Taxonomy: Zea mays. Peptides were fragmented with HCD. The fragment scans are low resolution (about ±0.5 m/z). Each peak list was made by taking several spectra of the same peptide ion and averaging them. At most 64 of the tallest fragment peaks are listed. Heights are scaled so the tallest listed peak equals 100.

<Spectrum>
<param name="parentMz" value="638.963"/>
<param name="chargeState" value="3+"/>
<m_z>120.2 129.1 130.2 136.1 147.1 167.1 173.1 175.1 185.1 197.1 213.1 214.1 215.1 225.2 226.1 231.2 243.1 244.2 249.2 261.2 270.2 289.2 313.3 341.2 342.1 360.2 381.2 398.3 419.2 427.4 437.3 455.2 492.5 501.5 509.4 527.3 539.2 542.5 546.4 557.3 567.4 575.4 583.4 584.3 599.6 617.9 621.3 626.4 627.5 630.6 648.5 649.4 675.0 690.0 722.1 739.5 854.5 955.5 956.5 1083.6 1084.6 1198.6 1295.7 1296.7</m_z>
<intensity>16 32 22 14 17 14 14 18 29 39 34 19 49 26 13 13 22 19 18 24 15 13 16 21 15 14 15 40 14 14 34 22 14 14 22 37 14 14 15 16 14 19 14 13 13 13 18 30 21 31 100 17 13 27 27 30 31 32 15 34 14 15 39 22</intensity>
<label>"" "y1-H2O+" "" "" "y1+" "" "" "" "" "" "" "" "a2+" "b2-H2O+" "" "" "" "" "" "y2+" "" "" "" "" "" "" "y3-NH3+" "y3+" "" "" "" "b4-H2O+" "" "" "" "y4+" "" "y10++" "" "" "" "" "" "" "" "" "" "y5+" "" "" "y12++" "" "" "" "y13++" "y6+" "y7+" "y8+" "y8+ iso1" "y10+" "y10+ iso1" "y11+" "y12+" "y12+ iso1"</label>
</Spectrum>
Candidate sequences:
1. ELETM[Oxidation]PDGATDLVEHNK (confidence 99%)
Monoisotopic mass: 1913.8677 Da
Stretches of unproven order: E1-T4, G8-A9